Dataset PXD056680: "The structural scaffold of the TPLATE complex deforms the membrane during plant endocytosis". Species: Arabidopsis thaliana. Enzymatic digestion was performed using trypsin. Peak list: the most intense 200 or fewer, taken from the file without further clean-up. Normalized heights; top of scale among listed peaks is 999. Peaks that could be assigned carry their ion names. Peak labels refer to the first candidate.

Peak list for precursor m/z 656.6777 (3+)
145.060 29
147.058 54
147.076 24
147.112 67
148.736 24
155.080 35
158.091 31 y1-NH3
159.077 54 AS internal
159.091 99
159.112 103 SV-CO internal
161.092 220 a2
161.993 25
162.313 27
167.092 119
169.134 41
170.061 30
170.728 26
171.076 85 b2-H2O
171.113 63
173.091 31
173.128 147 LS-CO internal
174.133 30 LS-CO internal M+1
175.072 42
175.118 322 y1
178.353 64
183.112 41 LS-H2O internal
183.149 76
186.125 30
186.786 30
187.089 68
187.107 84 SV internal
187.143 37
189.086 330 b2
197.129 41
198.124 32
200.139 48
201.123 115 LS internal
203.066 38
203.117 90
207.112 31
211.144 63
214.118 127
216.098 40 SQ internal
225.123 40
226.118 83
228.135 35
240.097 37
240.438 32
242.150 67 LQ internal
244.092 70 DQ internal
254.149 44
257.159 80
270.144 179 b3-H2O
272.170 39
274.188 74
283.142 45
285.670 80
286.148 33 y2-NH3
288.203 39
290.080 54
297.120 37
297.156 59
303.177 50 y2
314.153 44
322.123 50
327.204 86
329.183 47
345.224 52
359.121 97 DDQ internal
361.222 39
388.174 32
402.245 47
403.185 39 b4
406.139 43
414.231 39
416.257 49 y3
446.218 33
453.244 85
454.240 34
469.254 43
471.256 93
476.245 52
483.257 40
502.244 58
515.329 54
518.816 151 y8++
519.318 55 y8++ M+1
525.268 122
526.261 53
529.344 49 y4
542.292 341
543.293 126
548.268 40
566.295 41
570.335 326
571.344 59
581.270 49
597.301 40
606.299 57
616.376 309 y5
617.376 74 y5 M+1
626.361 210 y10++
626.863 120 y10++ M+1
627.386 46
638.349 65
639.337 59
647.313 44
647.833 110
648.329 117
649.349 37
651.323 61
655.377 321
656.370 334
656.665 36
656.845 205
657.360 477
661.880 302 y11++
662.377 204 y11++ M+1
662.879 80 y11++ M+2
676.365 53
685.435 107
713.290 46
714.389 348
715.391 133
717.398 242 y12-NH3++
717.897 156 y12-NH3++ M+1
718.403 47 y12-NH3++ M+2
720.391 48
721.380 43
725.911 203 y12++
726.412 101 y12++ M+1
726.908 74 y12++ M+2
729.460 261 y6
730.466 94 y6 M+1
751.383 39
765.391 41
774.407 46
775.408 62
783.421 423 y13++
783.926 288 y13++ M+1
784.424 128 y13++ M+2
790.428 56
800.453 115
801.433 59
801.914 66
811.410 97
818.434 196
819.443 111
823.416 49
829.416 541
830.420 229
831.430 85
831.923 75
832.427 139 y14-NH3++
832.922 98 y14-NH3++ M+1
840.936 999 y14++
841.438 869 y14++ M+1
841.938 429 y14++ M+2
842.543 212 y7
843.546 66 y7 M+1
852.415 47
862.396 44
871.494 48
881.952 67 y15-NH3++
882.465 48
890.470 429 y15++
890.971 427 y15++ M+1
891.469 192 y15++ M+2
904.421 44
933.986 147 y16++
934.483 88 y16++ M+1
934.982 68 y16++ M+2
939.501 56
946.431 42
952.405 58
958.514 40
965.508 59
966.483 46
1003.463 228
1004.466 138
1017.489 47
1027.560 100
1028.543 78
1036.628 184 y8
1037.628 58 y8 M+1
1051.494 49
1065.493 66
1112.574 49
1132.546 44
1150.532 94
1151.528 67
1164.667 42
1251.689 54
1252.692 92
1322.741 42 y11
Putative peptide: TSVDDQASQH[+57.0215]LLSLLQR
Estimated confidence: fairly high
Modifications: carbamidomethylation on H10 | Elemental formula: C82H138N26O30 | Theoretical neutral mass: 1967.0072 Da | Precursor mass error: +2.1 ppm | Explained intensity: 49% | Backbone bonds with an ion: 15 of 16 | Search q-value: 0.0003 | Neutral mass: 1967.011 Da